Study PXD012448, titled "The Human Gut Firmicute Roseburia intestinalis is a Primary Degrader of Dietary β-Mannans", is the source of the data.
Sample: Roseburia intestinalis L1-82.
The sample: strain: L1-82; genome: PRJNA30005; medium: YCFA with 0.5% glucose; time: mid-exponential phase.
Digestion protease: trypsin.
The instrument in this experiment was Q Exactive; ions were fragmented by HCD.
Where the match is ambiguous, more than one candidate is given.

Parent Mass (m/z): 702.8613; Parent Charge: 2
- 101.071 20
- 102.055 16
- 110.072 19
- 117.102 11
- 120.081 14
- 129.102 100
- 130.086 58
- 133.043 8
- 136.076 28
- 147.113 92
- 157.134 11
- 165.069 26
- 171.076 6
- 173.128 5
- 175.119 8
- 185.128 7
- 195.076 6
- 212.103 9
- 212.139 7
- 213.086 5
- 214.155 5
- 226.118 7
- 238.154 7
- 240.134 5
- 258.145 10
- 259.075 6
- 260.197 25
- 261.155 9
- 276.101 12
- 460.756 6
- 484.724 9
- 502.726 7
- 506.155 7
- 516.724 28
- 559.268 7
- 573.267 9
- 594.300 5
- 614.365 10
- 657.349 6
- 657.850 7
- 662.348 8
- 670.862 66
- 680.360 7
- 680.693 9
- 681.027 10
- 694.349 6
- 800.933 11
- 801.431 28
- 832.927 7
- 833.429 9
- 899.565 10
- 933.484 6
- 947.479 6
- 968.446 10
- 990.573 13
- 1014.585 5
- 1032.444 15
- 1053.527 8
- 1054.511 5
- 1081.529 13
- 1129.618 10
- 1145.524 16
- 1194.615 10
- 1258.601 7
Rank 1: M[Oxidation]QDDIREQLIK
Chance of being right: 99%
Chemical formula: C58H101N17O21S
Error: +0.1 ppm
Matched intensity: 59%
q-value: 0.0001
From protein: Uncharacterized protein (RIL182_01380, C7GFP1)
Position in protein: 1-11
Taxon: Roseburia intestinalis
Residues whose order the peaks leave open: M1-Q2, I5-Q8
Peak labels:
- 101.071 20 [imm(Q)]
- 102.055 16 [imm(E)]
- 110.072 19 [?]
- 117.102 11 [?]
- 120.081 14 [?]
- 129.102 100 [y1-H2O+]
- 130.086 58 [y1-NH3+]
- 133.043 8 [?]
- 136.076 28 [?]
- 147.113 92 [y1+]
- 157.134 11 [?]
- 165.069 26 [?]
- 171.076 6 [?]
- 173.128 5 [?]
- 175.119 8 [?]
- 185.128 7 [?]
- 195.076 6 [?]
- 212.103 9 [b2-CH4SO+]
- 212.139 7 [?]
- 213.086 5 [?]
- 214.155 5 [?]
- 226.118 7 [?]
- 238.154 7 [?]
- 240.134 5 [?]
- 258.145 10 [?]
- 259.075 6 [b2-NH3+]
- 260.197 25 [y2+]
- 261.155 9 [?]
- 276.101 12 [b2+]
- 460.756 6 [?]
- 484.724 9 [?]
- 502.726 7 [?]
- 506.155 7 [b4+]
- 516.724 28 [b8++]
- 559.268 7 [?]
- 573.267 9 [b9++]
- 594.300 5 [?]
- 614.365 10 [?]
- 657.349 6 [?]
- 657.850 7 [?]
- 662.348 8 [?]
- 670.862 66 [precursor-CH4SO++]
- 680.360 7 [?]
- 680.693 9 [?]
- 681.027 10 [?]
- 694.349 6 [precursor-NH3++]
- 800.933 11 [?]
- 801.431 28 [?]
- 832.927 7 [?]
- 833.429 9 [?]
- 899.565 10 [y7+]
- 933.484 6 [?]
- 947.479 6 [?]
- 968.446 10 [b8-CH4SO+]
- 990.573 13 [?]
- 1014.585 5 [y8+]
- 1032.444 15 [b8+]
- 1053.527 8 [?]
- 1054.511 5 [?]
- 1081.529 13 [b9-CH4SO+]
- 1129.618 10 [y9+]
- 1145.524 16 [b9+]
- 1194.615 10 [b10-CH4SO+]
- 1258.601 7 [b10+]